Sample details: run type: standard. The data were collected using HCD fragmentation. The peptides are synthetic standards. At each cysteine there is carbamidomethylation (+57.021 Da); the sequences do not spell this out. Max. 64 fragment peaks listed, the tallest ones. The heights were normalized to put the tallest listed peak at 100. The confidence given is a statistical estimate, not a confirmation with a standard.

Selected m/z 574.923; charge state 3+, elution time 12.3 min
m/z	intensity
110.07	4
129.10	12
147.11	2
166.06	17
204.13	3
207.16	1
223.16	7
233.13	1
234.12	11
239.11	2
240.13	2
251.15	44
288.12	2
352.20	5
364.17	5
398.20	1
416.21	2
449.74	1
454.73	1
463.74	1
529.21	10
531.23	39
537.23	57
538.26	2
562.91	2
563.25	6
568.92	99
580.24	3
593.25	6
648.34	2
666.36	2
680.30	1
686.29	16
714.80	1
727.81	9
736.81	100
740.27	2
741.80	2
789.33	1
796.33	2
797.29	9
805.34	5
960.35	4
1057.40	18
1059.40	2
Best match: IHTGEKPYGCSECGK (prob. 99%)
Monoisotopic mass: 1721.7501 Da
Intensity explained: 83%
Backbone bonds with an ion: 12 of 14
Order taken from the database: G4-E5, S11-E12
Peak labels:
- y1, 147.11
- y2, 204.13
- y3, 364.17
- y5, 580.24
- y6, 740.27
- y7, 797.29
- y8, 960.35
- y9, 1057.40
- y9 2+, 529.21
- y10 2+, 593.25
- y12 2+, 686.29
- y13 2+, 736.81
- y14 2+, 805.34
- y14 3+, 537.23
- b2, 251.15
- b3, 352.20
- b5, 538.26
- b6, 666.36
- b8 2+, 463.74
- b12 2+, 680.30
- y1-H2O, 129.10
- y13-H2O 2+, 727.81
- y14-H2O 2+, 796.33
- b6-H2O, 648.34
- b8-H2O 2+, 454.73
- a2, 223.16
- parent-H2O 3+, 568.92
- internal-HT, 239.11
- internal-TGE, 288.12
- internal-TGEK, 416.21
- immonium H, 110.07